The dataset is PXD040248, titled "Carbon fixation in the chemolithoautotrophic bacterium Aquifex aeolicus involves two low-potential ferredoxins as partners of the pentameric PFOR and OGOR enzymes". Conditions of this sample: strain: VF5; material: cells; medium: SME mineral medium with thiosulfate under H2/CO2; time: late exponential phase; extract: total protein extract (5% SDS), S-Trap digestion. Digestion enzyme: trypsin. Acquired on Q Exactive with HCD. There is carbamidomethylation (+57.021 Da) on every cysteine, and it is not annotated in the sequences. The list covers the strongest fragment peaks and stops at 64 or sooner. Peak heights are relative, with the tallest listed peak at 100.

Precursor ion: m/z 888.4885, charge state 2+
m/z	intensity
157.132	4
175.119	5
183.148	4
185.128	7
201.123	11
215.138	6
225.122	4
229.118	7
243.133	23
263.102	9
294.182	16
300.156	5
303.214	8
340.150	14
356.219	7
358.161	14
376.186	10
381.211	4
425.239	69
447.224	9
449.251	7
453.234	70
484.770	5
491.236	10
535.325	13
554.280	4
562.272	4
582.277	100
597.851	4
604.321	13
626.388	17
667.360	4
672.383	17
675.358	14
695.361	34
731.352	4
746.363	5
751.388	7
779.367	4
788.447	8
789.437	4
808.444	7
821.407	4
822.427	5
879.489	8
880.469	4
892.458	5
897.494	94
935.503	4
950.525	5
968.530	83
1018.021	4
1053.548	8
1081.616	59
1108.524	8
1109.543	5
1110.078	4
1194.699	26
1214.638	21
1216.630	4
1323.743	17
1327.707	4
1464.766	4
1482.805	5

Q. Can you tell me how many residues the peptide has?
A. It has 16 residues.

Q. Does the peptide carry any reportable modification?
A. Yes, it carries cyclisation to pyroglutamate on the N-terminus.

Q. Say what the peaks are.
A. 294.18 -> y2 | 535.33 -> y5 | 672.38 -> y6 | 897.49 -> y8 | 449.25 -> y8++ | 968.53 -> y9 | 484.77 -> y9++ | 1081.62 -> y10 | 1194.70 -> y11 | 597.85 -> y11++ | 1323.74 -> y12 | 225.12 -> b2 | 340.15 -> b3 | 453.23 -> b4 | 582.28 -> b5 | 695.36 -> b6 | 808.44 -> b7 | 879.49 -> b8 | 1482.81 -> b14 | 880.47 -> y8-NH3 | 425.24 -> a4 | 554.28 -> a5 | 157.13 -> internal IA-CO | 185.13 -> internal IA | 201.12 -> internal LD-CO | 215.14 -> internal IE-CO | 229.12 -> internal LD | 243.13 -> internal IE | 356.22 -> internal IEI | 358.16 -> internal DIE | 491.24 -> internal PQHGA | 604.32 -> internal PQHGAI

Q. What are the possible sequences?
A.
#1 (pyro)-QLDIEIIAPQHGAIFK (99%)
Probably mixed in: FDIALAVEADGVHLPEQSFPPSVVK [z=3] - 263.10 -> b2 | 376.19 -> b3 | 447.22 -> b4 | 626.39 -> y6 | 1214.64 -> y11